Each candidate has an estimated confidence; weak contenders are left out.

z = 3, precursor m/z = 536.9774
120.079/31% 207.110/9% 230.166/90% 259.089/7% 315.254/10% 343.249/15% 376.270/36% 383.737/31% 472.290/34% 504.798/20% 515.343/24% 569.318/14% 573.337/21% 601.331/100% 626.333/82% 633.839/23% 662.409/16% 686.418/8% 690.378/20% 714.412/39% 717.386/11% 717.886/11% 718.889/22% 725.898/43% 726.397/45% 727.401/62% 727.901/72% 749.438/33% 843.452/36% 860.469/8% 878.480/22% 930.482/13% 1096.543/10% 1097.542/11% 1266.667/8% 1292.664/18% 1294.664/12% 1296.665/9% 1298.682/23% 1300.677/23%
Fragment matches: 376.270 y1 +K[TMT6plex] | 383.737 y4²⁺ +SFR | 504.798 y6²⁺ +IE | 569.318 y7²⁺ +E | 1266.667 y8 +E | 633.839 y8²⁺ | 343.249 b1 +[TMT6plex]-L | 472.290 b2 +E | 601.331 b3 +E | 714.412 b4 +I | 843.452 b5 +E | 930.482 b6 +S | 515.343 y2-NH3 | 662.409 y3-NH3 | 749.438 y4-NH3 | 878.480 y5-NH3 | 315.254 a1 | 573.337 a3 | 686.418 a4 | 259.089 internal-EE | 120.079 imm(F) | 230.166 tag ion
Rank 1: [TMT6plex]-LEEIESFRK[TMT6plex] [99%]
PTMs: a TMT 6/10/11-plex tag on the N-terminus and a TMT 6/10/11-plex tag on K9
Monoisotopic mass: 1607.9289 Da
Matched intensity: 56%
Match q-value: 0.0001
From protein: ERC protein 2 (Erc2, Q6PH08)
Residues: 612-620
Organism: Mus musculus
Precursor neutral mass: 1607.910 Da

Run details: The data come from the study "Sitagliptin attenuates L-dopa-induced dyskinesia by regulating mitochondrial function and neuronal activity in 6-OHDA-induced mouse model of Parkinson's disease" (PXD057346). The sample was taken from Mus musculus. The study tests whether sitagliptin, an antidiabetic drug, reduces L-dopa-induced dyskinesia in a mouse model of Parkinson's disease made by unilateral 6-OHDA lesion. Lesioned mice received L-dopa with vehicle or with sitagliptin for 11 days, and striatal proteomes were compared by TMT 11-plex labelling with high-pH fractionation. Recorded for this sample: run type: fraction series; material: striatum; mixed conditions: vehicle + L-dopa and sitagliptin + L-dopa; fraction: fraction 01. Digestion protease: trypsin. Precursors were fragmented using HCD; instrument: Orbitrap Exploris 240.